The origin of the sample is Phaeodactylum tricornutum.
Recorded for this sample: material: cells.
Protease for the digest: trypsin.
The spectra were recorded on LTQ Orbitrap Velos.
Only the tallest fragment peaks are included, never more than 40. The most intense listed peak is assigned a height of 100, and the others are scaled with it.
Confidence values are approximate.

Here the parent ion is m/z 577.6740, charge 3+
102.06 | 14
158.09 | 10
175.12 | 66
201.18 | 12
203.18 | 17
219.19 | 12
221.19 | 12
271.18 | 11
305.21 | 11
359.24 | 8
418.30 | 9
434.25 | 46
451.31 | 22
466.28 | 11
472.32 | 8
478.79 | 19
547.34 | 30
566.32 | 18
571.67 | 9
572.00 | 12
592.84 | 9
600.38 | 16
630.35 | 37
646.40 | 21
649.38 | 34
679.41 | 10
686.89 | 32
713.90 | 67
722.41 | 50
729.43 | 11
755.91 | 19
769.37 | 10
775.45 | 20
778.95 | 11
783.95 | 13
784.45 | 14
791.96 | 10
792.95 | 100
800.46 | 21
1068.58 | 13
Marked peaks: [(102.06, "imm(E)"), (158.09, "y1-NH3"), (175.12, "y1"), (271.18, "y2-NH3"), (359.24, "y3"), (434.25, "b1"), (466.28, "b5^2+"), (472.32, "y4"), (478.79, "y8^2+"), (547.34, "b2"), (566.32, "b7^2+"), (571.67, "parent-H2O^3+"), (572.00, "parent-NH3^3+"), (592.84, "y10^2+"), (600.38, "y5"), (630.35, "b8^2+"), (646.40, "b3"), (649.38, "y11^2+"), (686.89, "b9^2+"), (713.90, "b10-NH3^2+"), (722.41, "b10^2+"), (729.43, "y6"), (775.45, "b4"), (778.95, "b11^2+"), (800.46, "y7"), (1068.58, "y9-NH3")]
First choice: (+304.21)-EIVERAEQLAIR
Match confidence: 99%
Mods: an iTRAQ 8-plex tag on the N-terminus; Chemical formula: C68[13C]7H131N22[15N]O23; Calculated mass: 1729.9993 Da; Matched intensity: 69%; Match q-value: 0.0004; Protein match: 60S ribosomal protein L32 (PTTT1_LOCUS40310, A0A8J9X6K8); Protein positions: 111-122; Taxon: Phaeodactylum tricornutum; Residues the ladder does not order: none